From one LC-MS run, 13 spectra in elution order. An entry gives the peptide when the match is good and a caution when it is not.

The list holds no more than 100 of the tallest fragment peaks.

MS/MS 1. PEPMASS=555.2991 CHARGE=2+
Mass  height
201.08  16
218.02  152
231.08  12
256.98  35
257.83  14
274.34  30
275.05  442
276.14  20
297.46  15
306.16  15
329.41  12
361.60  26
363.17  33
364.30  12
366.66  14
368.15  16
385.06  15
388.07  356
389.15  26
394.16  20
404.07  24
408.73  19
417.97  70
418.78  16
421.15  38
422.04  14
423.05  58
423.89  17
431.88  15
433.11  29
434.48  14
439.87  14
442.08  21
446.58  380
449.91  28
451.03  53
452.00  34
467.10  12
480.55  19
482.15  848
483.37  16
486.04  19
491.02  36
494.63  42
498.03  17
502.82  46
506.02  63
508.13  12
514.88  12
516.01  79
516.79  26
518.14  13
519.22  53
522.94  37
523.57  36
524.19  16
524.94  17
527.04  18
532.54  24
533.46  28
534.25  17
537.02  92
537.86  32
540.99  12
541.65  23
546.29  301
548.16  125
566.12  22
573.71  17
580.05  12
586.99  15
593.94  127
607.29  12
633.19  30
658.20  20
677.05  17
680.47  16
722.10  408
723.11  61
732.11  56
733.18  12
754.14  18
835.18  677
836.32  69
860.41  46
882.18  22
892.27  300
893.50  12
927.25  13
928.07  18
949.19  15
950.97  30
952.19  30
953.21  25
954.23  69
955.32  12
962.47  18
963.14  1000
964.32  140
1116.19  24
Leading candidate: [+304.2071]-M[+15.9949]AAQIGAQ (prob. 99%)
Intensity explained: 56% | Bonds covered: 7 of 7 | Residues whose order the peaks leave open: none
What each peak is: 218.02 -> y2, 275.05 -> y3, 388.07 -> y4, 516.01 -> y5, 658.20 -> y7, 522.94 -> b2, 593.94 -> b3, 722.10 -> b4, 835.18 -> b5, 892.27 -> b6, 963.14 -> b7, 256.98 -> y3-H2O, 566.12 -> a3, 546.29 -> precursor-H2O++, 389.15 -> y4 13C, 723.11 -> b4 13C, 836.32 -> b5 13C, 964.32 -> b7 13C

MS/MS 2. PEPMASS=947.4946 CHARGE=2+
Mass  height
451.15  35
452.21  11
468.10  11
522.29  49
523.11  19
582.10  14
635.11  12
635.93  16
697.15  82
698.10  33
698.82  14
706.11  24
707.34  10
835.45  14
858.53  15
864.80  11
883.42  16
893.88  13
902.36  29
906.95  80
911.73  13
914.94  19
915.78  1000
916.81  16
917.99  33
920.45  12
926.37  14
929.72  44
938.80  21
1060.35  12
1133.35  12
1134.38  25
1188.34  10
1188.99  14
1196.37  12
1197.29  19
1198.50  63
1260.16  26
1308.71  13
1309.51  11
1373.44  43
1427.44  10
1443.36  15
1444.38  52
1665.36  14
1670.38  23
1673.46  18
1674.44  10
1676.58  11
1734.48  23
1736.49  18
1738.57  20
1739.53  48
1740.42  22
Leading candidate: [+304.2071]-YNN[+0.9840]GM[+15.9949]SAEAIAK[+304.2071] (prob. 85%); anything else (prob. 15%)
Intensity explained: 11% | Bonds covered: 4 of 11 | Residues whose order the peaks leave open: Y1-N3, G4-E8, A9-I10
What each peak is: 451.15 -> y1, 522.29 -> y2, 706.11 -> y4, 697.15 -> b3, 452.21 -> y1 13C, 523.11 -> y2 13C, 698.10 -> b3 13C

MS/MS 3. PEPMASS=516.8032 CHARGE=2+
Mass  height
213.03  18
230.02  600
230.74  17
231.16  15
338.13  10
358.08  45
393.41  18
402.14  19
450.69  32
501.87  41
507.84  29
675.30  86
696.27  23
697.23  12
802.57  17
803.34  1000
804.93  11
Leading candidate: [+304.2071]-SLGIQPN (prob. 65%); anything else (prob. 35%)
What each peak is: 230.02 -> y2, 358.08 -> y3, 675.30 -> b4, 803.34 -> b5, 507.84 -> precursor-H2O++

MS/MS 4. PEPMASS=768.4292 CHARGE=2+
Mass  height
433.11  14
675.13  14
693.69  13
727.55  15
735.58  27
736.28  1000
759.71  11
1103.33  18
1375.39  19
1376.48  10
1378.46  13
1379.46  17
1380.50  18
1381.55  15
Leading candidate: [+304.2071]-QLEQM[+15.9949]QIGIR (prob. 55%); anything else (prob. 45%)
What each peak is: 433.11 -> b1

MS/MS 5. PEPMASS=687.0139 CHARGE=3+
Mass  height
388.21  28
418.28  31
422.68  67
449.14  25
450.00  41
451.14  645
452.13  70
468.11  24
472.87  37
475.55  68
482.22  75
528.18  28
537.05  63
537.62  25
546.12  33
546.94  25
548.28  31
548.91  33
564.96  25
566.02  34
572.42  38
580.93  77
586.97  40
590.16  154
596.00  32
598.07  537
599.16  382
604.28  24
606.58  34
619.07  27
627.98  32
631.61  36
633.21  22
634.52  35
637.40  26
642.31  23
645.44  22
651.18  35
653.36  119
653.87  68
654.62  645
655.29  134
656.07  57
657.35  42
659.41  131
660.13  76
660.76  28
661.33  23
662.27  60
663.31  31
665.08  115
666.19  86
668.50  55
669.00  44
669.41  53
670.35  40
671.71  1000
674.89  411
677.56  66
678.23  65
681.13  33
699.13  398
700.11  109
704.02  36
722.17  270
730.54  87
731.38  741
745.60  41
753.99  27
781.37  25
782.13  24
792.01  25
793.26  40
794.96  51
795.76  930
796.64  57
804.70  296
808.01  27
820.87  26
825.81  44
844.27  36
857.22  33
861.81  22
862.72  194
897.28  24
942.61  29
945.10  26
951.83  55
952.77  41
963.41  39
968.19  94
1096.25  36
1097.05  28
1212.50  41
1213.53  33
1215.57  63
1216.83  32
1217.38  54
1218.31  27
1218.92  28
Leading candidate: [+304.2071]-M[+15.9949]DENSAQTYTFK[+304.2071] (prob. 99%)
Intensity explained: 41% | Bonds covered: 6 of 11 | Residues whose order the peaks leave open: M1-S5, T8-Y9
What each peak is: 451.14 -> y1, 598.07 -> y2, 699.13 -> y3, 963.41 -> y5, 897.28 -> b5, 968.19 -> b6, 1096.25 -> b7, 731.38 -> b10++, 590.16 -> b8-H2O++, 671.71 -> b9-H2O++, 722.17 -> b10-H2O++, 804.70 -> b11++ or y11++, 700.11 -> y3 13C

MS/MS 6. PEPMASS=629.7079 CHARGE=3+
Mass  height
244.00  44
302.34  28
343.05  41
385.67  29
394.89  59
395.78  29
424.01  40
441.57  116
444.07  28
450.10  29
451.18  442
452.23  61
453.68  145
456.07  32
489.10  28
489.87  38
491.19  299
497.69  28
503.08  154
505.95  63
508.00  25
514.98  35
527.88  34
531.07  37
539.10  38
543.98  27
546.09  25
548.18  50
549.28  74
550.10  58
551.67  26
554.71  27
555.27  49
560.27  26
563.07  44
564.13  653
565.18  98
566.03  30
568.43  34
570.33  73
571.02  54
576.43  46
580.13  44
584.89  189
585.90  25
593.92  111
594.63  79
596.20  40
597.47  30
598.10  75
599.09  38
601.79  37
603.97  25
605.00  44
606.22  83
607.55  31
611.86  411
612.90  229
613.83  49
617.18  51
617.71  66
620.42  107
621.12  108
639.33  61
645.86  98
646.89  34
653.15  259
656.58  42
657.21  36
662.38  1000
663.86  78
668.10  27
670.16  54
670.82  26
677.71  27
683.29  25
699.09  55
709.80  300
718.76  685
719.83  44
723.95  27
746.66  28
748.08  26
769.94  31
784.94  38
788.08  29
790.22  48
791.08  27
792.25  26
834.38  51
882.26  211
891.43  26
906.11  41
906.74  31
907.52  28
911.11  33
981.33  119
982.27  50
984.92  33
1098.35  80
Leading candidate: [+304.2071]-SDVIYVN[+0.9840]QVLK[+304.2071] (prob. 55%); [+304.2071]-SDVIYVNQ[+0.9840]VLK[+304.2071] (prob. 30%)
What each peak is (top candidate): 451.18 -> y1, 564.13 -> y2, 453.68 -> y5++, 503.08 -> y6++, 584.89 -> y7++, 606.22 -> b3, 882.26 -> b5, 441.57 -> b5++, 981.33 -> b6, 491.19 -> b6++, 662.38 -> b9++, 718.76 -> b10++, 653.15 -> b9-H2O++, 709.80 -> b10-H2O++, 452.23 -> y1 13C, 565.18 -> y2 13C, 982.27 -> b6 13C

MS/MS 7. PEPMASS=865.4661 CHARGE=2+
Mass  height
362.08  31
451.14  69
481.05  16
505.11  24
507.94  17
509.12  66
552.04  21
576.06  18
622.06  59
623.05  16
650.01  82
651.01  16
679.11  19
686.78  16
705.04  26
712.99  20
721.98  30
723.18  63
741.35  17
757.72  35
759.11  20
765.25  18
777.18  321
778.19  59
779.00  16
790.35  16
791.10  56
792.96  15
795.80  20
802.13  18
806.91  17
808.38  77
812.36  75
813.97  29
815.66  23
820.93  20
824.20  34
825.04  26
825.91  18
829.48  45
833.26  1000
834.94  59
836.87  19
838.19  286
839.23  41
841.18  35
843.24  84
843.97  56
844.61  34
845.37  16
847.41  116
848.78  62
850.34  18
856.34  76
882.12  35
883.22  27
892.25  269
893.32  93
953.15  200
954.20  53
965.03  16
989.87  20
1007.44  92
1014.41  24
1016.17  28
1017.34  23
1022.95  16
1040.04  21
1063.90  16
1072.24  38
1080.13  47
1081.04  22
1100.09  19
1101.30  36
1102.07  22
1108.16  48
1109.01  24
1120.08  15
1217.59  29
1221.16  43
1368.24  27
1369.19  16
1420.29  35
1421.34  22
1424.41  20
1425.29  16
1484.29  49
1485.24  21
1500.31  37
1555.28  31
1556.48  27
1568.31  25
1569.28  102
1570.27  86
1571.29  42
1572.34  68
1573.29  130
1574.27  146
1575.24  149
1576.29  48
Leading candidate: [+304.2071]-GFLTN[+0.9840]DSSTLTIR (prob. 98%)
Intensity explained: 29% | Bonds covered: 6 of 12 | Protein's organism: Bacillus phage | Residues whose order the peaks leave open: S7-R13
What each peak is: 777.18 -> y7, 892.25 -> y8, 1007.44 -> y9, 362.08 -> b1, 509.12 -> b2, 622.06 -> b3, 723.18 -> b4, 838.19 -> b5, 953.15 -> b6, 856.34 -> precursor-H2O++, 623.05 -> b3 13C, 778.19 -> y7 13C, 839.23 -> b5 13C, 893.32 -> y8 13C, 954.20 -> b6 13C

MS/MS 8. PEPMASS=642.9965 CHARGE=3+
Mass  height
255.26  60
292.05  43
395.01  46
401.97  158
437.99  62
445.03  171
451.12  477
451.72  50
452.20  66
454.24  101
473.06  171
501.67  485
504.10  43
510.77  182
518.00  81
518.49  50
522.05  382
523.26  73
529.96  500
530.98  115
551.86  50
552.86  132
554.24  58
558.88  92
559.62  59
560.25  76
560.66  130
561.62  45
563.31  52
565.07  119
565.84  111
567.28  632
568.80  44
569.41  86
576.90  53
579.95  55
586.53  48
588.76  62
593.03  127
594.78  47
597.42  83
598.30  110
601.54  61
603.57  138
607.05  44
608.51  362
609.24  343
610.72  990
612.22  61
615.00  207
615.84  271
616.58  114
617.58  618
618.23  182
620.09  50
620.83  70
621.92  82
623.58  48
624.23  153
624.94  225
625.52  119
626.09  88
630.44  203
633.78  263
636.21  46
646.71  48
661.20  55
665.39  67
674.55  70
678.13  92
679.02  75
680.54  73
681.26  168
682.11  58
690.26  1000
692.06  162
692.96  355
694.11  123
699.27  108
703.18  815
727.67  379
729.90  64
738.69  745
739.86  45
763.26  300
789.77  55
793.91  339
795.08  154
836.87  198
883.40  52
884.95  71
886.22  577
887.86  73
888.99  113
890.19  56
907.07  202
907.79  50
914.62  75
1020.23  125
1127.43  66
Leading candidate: [+304.2071]-EGTDLSIITYGAM[+15.9949]VH (prob. 99%)
Intensity explained: 47% | Bonds covered: 8 of 14 | Residues whose order the peaks leave open: E1-D4, L5-I8
What each peak is: 401.97 -> y3, 529.96 -> y5, 692.96 -> y6, 793.91 -> y7, 610.72 -> y11++, 567.28 -> b8++, 617.58 -> b9++, 699.27 -> b10++, 727.67 -> b11++, 763.26 -> b12++, 836.87 -> b13++, 886.22 -> b14++, 608.51 -> b9-H2O++, 690.26 -> b10-H2O++, 473.06 -> y4 or b2-H2O, 501.67 -> b7-H2O++ or y9-H2O++, 510.77 -> b7++ or y9++, 907.07 -> y8 or b6, 1020.23 -> y9 or b7, 530.98 -> y5 13C, 694.11 -> y6 13C, 795.08 -> y7 13C

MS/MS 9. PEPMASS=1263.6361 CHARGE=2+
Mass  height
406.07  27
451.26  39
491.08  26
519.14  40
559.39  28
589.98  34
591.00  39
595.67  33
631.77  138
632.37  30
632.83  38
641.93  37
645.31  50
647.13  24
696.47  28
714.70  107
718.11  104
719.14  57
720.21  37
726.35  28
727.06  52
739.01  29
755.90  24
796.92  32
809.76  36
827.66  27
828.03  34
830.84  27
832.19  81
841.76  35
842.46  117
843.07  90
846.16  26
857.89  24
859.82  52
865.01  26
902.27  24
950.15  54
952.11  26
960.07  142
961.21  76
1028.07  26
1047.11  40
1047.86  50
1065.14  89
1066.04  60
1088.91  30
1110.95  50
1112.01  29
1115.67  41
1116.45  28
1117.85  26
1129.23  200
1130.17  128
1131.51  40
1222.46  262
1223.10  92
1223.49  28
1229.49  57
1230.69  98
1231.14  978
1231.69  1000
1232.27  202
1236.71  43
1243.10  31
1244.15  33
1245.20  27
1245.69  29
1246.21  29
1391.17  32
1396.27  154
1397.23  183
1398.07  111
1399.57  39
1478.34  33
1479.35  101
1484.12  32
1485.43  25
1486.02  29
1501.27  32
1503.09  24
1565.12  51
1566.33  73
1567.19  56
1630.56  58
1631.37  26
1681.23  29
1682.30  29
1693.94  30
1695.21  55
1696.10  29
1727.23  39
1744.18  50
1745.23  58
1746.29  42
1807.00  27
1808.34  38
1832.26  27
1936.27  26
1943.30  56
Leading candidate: [+304.2071]-TLAQLESSFDSM[+15.9949]NSNEK[+304.2071] picked at isotope +1 (prob. 85%); anything else (prob. 15%)
Intensity explained: 12% | Bonds covered: 7 of 16 | Protein's organism: Bacillus phage | Residues whose order the peaks leave open: A3-Q4, L5-S7, S8-D10, S11-M12, N13-E16
What each peak is: 451.26 -> y1, 1129.23 -> y7, 1478.34 -> y10, 406.07 -> b1, 519.14 -> b2, 718.11 -> b4, 1396.27 -> b10, 1630.56 -> b12, 491.08 -> a2, 719.14 -> b4 13C, 1130.17 -> y7 13C, 1631.37 -> b12 13C

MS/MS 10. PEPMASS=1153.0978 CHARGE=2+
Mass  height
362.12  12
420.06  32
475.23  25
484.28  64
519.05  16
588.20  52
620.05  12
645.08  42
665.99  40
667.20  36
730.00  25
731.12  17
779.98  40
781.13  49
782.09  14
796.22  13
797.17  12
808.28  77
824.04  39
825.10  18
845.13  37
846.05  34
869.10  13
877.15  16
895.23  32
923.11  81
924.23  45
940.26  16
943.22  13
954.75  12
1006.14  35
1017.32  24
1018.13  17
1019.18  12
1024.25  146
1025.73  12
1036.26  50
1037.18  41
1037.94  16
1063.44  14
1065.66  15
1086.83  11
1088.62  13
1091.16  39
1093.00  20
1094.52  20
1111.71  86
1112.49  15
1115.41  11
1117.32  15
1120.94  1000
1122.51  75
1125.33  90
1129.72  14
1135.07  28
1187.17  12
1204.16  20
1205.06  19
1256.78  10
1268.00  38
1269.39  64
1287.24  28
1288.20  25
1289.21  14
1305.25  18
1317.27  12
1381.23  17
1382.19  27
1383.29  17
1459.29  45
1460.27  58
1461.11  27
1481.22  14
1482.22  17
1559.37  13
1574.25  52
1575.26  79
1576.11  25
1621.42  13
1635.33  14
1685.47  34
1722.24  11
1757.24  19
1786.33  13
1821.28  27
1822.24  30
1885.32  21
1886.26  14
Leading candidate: [+304.2071]-DVTGFVLGGHGDDM[+15.9949]VPLVR picked at isotope +1 (prob. 98%)
Intensity explained: 17% | Bonds covered: 7 of 18 | Residues whose order the peaks leave open: V2-F5, G8-H10, G11-D12, M14-R19
What each peak is: 730.00 -> y6, 845.13 -> y7, 1017.32 -> y9, 420.06 -> b1, 824.04 -> b5, 923.11 -> b6, 1036.26 -> b7, 1287.24 -> b10, 1459.29 -> b12, 1269.39 -> b10-H2O, 895.23 -> a6, 825.10 -> b5 13C, 924.23 -> b6 13C, 1018.13 -> y9 13C, 1037.18 -> b7 13C, 1288.20 -> b10 13C

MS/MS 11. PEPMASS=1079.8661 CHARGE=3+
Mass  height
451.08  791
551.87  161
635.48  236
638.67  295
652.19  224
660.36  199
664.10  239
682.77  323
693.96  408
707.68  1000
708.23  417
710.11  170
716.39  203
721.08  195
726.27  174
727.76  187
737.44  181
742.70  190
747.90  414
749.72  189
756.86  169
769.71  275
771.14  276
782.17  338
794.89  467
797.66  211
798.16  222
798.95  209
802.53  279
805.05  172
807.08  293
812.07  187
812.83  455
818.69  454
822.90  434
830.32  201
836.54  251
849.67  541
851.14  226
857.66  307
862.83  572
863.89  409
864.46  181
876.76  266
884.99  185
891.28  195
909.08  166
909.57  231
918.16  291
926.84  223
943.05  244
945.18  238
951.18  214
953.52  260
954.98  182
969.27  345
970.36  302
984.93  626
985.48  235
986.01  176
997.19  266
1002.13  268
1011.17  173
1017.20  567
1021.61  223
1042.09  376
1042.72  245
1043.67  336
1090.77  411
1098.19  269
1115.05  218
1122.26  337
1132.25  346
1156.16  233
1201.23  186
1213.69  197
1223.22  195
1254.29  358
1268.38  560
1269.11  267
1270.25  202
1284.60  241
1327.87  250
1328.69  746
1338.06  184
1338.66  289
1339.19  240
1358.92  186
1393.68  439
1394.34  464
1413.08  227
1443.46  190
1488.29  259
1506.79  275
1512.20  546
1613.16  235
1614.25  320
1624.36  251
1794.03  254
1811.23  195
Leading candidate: [+304.2071]-SAVSYDDPEPFTPAWQEQM[+31.9898]TGIK[+304.2071] (prob. 30%); [+304.2071]-SAVSYDDPEPFTPAW[+31.9898]QEQMTGIK[+304.2071] (prob. 5%); anything else (prob. 65%)
The doubt is over which residue is modified.
What each peak is (top candidate): 451.08 -> y1, 812.83 -> y11++, 985.48 -> y14++, 1156.16 -> y17++, 1213.69 -> y18++, 1338.66 -> y20++, 1268.38 -> b9, 756.86 -> b11++, 807.08 -> b12++, 891.28 -> b14++, 1394.34 -> b22++, 747.90 -> b11-H2O++, 1328.69 -> b21-H2O++

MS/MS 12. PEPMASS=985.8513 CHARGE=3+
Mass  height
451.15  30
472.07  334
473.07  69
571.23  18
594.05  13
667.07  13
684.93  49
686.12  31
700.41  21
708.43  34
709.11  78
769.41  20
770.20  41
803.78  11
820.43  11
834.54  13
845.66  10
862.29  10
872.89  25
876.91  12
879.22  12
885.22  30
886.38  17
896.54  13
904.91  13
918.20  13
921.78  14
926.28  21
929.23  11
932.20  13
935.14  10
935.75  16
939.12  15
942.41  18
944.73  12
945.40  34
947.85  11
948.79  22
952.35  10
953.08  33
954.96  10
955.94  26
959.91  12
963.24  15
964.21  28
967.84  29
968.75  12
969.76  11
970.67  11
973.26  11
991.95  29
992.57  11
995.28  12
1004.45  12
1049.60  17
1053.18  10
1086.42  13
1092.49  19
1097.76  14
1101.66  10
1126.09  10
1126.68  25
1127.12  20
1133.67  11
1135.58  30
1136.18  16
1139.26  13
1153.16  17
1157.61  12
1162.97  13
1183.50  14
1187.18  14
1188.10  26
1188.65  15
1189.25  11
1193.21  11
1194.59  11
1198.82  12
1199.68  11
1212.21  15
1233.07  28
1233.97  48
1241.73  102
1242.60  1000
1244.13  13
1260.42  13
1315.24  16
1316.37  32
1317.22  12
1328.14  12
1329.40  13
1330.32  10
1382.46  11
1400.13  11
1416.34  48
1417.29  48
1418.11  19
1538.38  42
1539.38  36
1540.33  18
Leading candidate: [+304.2071]-VTVEYYGAQTPLNQLSSIN[+0.9840]VPEAR picked at isotope +1 (prob. 30%); [+304.2071]-VTVEYYGAQTPLN[+0.9840]QLSSINVPEAR picked at isotope +1 (prob. 15%); [+304.2071]-VTVEYYGAQTPLNQ[+0.9840]LSSINVPEAR picked at isotope +1 (prob. 5%); anything else (prob. 50%)
What each peak is (top candidate): 472.07 -> y4, 1242.60 -> b20++, 1233.07 -> b20-H2O++, 473.07 -> y4 13C

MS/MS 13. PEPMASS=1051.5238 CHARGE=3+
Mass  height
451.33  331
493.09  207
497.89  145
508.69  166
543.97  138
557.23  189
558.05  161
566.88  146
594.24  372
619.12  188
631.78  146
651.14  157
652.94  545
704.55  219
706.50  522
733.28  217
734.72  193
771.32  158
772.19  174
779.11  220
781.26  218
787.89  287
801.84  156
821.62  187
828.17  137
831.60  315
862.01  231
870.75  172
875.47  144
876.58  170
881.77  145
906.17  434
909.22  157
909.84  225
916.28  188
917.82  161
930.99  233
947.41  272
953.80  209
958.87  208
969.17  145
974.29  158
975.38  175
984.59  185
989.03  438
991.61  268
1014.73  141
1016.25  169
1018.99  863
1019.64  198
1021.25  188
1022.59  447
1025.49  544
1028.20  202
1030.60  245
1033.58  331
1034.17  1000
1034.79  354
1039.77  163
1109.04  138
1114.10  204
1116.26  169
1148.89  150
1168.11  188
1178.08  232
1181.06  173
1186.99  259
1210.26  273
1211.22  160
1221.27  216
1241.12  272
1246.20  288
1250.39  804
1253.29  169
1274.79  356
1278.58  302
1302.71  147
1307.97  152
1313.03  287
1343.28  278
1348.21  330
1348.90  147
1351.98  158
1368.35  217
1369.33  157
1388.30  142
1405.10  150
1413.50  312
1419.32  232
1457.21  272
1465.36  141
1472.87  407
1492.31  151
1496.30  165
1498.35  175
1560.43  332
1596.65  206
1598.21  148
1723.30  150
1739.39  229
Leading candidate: [+304.2071]-IAEDPQ[+0.9840]GVANLFTSGTNDSNYSDK[+304.2071] (prob. 45%); [+304.2071]-IAEDPQGVAN[+0.9840]LFTSGTNDSNYSDK[+304.2071] (prob. 25%); [+304.2071]-IAEDPQGVANLFTSGTNDSN[+0.9840]YSDK[+304.2071] (prob. 10%); [+304.2071]-IAEDPQGVANLFTSGTNDSNYSDK[+304.2071] picked at isotope +1 (prob. 10%)
What each peak is (top candidate): 652.94 -> y3, 1246.20 -> y8, 1739.39 -> y13, 1018.99 -> y16++, 1210.26 -> y20++, 1016.25 -> b7, 1413.50 -> b11, 1560.43 -> b12, 831.60 -> b13++, 953.80 -> b16++, 1250.39 -> b21++

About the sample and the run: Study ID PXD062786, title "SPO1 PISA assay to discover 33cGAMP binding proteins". The sample originates from Bacillus phage SPO1. Conditions of this sample: material: phage-infected cell lysate; extract: soluble protein after heat treatment (PISA); multiplexed conditions: buffer control, 3′3′-cGAMP 200 µM, 3′3′-cGG 200 µM; heat gradient 48–58 °C. Digestion was done with trypsin. Spectra were recorded on Orbitrap Eclipse using CID fragmentation. Fragment masses are of low resolution, good to about 0.5 m/z.